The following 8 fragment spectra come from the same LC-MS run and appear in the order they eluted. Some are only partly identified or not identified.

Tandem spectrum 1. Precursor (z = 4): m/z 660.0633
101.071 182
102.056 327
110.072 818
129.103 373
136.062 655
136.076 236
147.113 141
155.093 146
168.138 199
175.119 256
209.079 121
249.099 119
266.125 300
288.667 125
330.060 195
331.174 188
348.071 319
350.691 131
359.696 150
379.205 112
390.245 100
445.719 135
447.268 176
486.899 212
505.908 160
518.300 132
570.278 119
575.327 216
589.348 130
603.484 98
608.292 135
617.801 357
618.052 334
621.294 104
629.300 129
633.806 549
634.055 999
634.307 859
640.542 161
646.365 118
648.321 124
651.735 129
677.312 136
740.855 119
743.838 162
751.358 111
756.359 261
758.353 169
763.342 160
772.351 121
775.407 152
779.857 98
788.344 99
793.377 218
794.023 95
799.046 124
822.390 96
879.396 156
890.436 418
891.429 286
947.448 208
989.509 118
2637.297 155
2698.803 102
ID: HQGVMVGM(+57.02)GQKDC(+57.02)YVGDEAQSKR
Reliability: outside chance
Close rivals: HQGVM(+57.02)VGMGQKDC(+57.02)YVGDEAQSKR - outside chance; HQGVMVGMGQK(+57.02)DC(+57.02)YVGDEAQSKR - outside chance
Measured neutral mass: 2636.224 Da
Fragment assignments (top candidate): 101.071 -> Imm-Q; 102.056 -> Imm-E; 110.072 -> Imm-H; 136.076 -> Imm-Y; 175.119 -> y1; 249.099 -> b2-NH3; 266.125 -> b2; 350.691 -> y6-H2O++; 359.696 -> y6++; 390.245 -> y3; 445.719 -> y8++; 518.300 -> y4; 589.348 -> y5; 634.307 -> b6-H2O; 772.351 -> y20+++; 879.396 -> b8-H2O; 890.436 -> y8; 989.509 -> y9

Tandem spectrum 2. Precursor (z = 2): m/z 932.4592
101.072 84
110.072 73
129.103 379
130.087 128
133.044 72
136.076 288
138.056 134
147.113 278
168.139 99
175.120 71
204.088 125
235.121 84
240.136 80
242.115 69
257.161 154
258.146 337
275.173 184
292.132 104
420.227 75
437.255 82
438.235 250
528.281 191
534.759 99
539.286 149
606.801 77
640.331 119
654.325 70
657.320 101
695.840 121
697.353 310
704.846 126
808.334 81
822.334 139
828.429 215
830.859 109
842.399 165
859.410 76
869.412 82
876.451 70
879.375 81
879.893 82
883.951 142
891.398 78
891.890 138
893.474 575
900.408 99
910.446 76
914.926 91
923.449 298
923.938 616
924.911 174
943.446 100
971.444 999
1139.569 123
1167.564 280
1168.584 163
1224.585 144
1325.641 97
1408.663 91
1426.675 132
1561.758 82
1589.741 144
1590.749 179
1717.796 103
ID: LRED(+14.02)ENAEPVGTTYQK
Reliability: outside chance
Close rivals: LR(+14.02)EDENAEPVGTTYQK - outside chance; LRE(+14.02)DENAEPVGTTYQK - outside chance
Protein match: Drebrin (DBN1, Q16643) | Measured neutral mass: 1862.904 Da
Fragment assignments (top candidate): 101.072 -> Imm-Q; 129.103 -> y1-H2O; 130.087 -> y1-NH3; 136.076 -> Imm-Y; 147.113 -> y1; 257.161 -> y2-H2O; 258.146 -> y2-NH3; 275.173 -> y2; 292.132 -> YQ internal; 420.227 -> y3-H2O; 438.235 -> y3; 528.281 -> b4; 534.759 -> b9++; 539.286 -> y4; 640.331 -> y5; 654.325 -> b12-H2O++; 657.320 -> b5; 697.353 -> y6; 704.846 -> b13-H2O++; 842.399 -> b7; 859.410 -> b15++; 876.451 -> y8-NH3; 893.474 -> y8; 923.449 -> precursor-H2O++; 923.938 -> precursor-NH3++; 943.446 -> a8; 971.444 -> b8; 1139.569 -> a10; 1167.564 -> b10; 1224.585 -> b11; 1325.641 -> b12; 1408.663 -> b13-H2O; 1426.675 -> b13; 1561.758 -> a14; 1589.741 -> b14; 1590.749 -> b14 M+1; 1717.796 -> b15

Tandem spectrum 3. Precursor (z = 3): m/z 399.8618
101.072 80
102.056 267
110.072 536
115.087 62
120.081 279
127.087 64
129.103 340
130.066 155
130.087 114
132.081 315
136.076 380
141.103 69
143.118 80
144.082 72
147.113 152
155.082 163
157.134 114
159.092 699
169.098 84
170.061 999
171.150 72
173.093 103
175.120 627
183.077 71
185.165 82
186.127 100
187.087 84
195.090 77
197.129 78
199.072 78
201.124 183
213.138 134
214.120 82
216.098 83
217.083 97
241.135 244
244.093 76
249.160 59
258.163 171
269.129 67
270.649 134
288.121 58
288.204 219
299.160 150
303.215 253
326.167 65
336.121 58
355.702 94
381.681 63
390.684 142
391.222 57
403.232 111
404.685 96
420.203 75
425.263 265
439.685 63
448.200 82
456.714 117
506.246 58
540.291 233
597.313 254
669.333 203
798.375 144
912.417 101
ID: WVNEEDHLR
Reliability: secure
Calculated monoisotopic mass: 1196.5574 Da | Bond coverage: 8 of 8 | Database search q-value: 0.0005 | Measured neutral mass: 1196.564 Da
Fragment assignments: 102.056 -> Imm-E; 110.072 -> Imm-H; 159.092 -> Imm-W; 175.120 -> y1; 213.138 -> y3++; 258.163 -> a2; 270.649 -> y4++; 288.204 -> y2; 326.167 -> y5-H2O++; 390.684 -> y6-H2O++; 425.263 -> y3; 448.200 -> y7-NH3++; 456.714 -> y7++; 506.246 -> y8++; 540.291 -> y4; 669.333 -> y5; 798.375 -> y6; 912.417 -> y7

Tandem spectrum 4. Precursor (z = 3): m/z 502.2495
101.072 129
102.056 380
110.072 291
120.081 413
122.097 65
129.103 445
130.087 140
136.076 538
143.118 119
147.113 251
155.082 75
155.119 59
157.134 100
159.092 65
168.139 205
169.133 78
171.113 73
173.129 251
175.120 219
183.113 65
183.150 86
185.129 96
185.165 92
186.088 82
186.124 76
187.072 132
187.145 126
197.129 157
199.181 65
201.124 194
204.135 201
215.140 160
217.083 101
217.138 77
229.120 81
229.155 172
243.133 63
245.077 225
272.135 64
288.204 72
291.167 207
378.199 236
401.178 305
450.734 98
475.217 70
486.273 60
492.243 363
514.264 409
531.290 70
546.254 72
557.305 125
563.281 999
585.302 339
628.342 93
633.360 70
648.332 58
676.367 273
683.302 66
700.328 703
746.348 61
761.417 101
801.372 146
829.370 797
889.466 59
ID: RDELADEIANSSGK
Reliability: secure
Calculated monoisotopic mass: 1503.7165 Da | Bond coverage: 12 of 13 | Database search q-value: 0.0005 | Protein match: Myosin-9 (MYH9, P35579) | Measured neutral mass: 1503.727 Da
Fragment assignments: 102.056 -> Imm-E; 129.103 -> y1-H2O; 130.087 -> y1-NH3; 147.113 -> y1; 157.134 -> LA-CO internal; 185.129 -> LA internal; 186.088 -> AN internal; 186.124 -> y2-H2O; 187.072 -> AD internal; 204.135 -> y2; 215.140 -> EL-CO internal; 217.083 -> DE-CO internal; 243.133 -> EL internal; 245.077 -> DE internal; 272.135 -> b2; 291.167 -> y3; 378.199 -> y4; 401.178 -> b3; 475.217 -> y5-NH3; 492.243 -> y5; 514.264 -> b4; 546.254 -> y6-NH3; 557.305 -> a5; 563.281 -> y6; 585.302 -> b5; 676.367 -> y7; 683.302 -> b6-NH3; 700.328 -> b6; 801.372 -> a7; 829.370 -> b7

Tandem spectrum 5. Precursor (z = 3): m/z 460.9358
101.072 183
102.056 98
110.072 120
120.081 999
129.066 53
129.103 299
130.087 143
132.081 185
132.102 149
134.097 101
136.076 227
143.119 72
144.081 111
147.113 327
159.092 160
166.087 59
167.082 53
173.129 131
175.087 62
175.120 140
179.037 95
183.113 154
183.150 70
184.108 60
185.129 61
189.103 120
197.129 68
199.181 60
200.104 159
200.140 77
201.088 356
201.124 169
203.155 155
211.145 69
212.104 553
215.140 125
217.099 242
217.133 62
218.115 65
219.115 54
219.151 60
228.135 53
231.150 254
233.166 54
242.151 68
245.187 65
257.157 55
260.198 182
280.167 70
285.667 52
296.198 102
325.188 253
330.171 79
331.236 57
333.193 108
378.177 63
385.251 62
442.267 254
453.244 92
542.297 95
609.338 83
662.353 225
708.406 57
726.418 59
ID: VTIAQGGVLPNIQA
Reliability: probable
Calculated monoisotopic mass: 1379.7773 Da | Bond coverage: 5 of 13 | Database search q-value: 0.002 | Measured neutral mass: 1379.786 Da
Fragment assignments: 101.072 -> Imm-Q; 173.129 -> a2; 183.113 -> b2-H2O; 200.104 -> y2-H2O; 201.088 -> y2-NH3; 201.124 -> b2; 218.115 -> y2; 296.198 -> b3-H2O; 385.251 -> b4; 542.297 -> y5; 609.338 -> b7-H2O; 708.406 -> b8-H2O; 726.418 -> b8

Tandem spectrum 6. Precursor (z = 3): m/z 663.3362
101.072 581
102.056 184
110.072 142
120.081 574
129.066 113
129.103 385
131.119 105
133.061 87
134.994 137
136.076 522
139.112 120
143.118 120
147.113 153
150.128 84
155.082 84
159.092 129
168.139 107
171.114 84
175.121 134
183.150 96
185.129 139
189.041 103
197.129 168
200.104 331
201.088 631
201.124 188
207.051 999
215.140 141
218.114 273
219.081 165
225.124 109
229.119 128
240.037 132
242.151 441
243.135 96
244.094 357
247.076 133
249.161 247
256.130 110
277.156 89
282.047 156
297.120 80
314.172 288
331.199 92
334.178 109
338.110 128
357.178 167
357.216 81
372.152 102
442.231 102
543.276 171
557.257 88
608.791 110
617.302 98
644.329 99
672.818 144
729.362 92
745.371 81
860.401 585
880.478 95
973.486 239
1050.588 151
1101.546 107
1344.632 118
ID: KLDGETTDLQDQIAELQA
Reliability: secure
Calculated monoisotopic mass: 1986.9746 Da | Bond coverage: 12 of 17 | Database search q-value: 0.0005 | Protein match: Myosin-10 (MYH10, P35580) | Measured neutral mass: 1986.987 Da
Fragment assignments: 101.072 -> Imm-Q; 102.056 -> Imm-E; 200.104 -> y2-H2O; 201.088 -> y2-NH3; 218.114 -> y2; 314.172 -> y3-NH3; 331.199 -> y3; 357.178 -> DLQ internal; 357.216 -> b3; 372.152 -> QDQ internal; 442.231 -> y4-H2O; 543.276 -> b5; 608.791 -> b11++; 644.329 -> b6; 672.818 -> b12++; 729.362 -> b13++; 745.371 -> b7; 860.401 -> b8; 973.486 -> b9; 1101.546 -> b10; 1344.632 -> b12

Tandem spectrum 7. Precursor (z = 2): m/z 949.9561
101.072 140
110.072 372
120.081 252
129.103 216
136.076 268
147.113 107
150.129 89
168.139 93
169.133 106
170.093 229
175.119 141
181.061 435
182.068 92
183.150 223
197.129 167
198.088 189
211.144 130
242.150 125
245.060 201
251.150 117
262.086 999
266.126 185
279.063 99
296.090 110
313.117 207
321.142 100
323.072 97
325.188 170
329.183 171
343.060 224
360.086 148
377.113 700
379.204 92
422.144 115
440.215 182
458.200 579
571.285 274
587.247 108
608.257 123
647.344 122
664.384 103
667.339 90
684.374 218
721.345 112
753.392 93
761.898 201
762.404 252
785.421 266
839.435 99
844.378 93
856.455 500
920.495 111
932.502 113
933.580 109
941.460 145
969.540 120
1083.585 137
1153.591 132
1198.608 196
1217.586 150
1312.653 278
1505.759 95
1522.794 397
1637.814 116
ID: NM(+15.99)DPLNDNIATLLHQSS
Reliability: secure
Calculated monoisotopic mass: 1897.8840 Da | Bond coverage: 12 of 16 | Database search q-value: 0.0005 | Protein match: Myosin-9 (MYH9, P35579) | Measured neutral mass: 1897.898 Da
Fragment assignments: 101.072 -> Imm-Q; 110.072 -> Imm-H; 183.150 -> PL-CO internal; 198.088 -> b2-CH4SO; 211.144 -> PL internal; 245.060 -> b2-NH3; 251.150 -> LH internal; 262.086 -> b2; 266.126 -> HQ internal; 313.117 -> b3-CH4SO; 321.142 -> y3; 325.188 -> PLN internal; 360.086 -> b3-NH3; 377.113 -> b3; 440.215 -> DPLN internal; 458.200 -> y4; 571.285 -> y5; 587.247 -> b5; 667.339 -> y6-NH3; 684.374 -> y6; 753.392 -> y14-NH3++; 761.898 -> y14++; 762.404 -> y14++ M+1; 785.421 -> y7; 839.435 -> y8-NH3; 856.455 -> y8; 969.540 -> y9; 1083.585 -> y10; 1198.608 -> y11; 1312.653 -> y12; 1505.759 -> y14-NH3; 1522.794 -> y14; 1637.814 -> y15

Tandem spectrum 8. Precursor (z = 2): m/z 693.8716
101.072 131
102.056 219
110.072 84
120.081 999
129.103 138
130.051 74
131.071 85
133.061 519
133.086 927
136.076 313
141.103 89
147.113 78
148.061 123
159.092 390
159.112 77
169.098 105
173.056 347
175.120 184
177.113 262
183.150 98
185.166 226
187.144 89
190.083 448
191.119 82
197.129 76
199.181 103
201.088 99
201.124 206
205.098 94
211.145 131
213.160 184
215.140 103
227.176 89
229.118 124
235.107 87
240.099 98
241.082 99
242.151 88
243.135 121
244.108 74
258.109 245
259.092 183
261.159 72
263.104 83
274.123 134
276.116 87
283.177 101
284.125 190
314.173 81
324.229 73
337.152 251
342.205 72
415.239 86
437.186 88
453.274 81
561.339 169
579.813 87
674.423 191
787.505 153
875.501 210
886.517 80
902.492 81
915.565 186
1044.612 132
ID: IVEANPLLEAFGN
Reliability: uncertain
Measured neutral mass: 1385.729 Da
Fragment assignments: 102.056 -> Imm-E; 120.081 -> Imm-F; 133.061 -> y1; 173.056 -> y2-NH3; 185.166 -> a2; 190.083 -> y2; 213.160 -> b2; 314.173 -> LEA internal; 324.229 -> PLL internal; 337.152 -> y3; 342.205 -> b3; 453.274 -> PLLE internal

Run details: The sample was prepared from Homo sapiens. The study asks how oncogenic NRAS Q61 mutants are stabilised in melanoma and identifies CK1δ and the deubiquitinase USP46 as regulators. Tandem affinity purification coupled to mass spectrometry was used to find interactors of FLAG-S-tagged NRAS Q61R and USP46, compared with an empty vector control, in melanoma cells. Sample details: strain: SK-MEL-103; material: cells; treatment: bait: FLAG-S-NRAS Q61R; extract: tandem affinity purification (anti-FLAG then S-protein). Protein digestion was performed with trypsin. For these measurements the instrument was Q Exactive and fragmentation was done by HCD.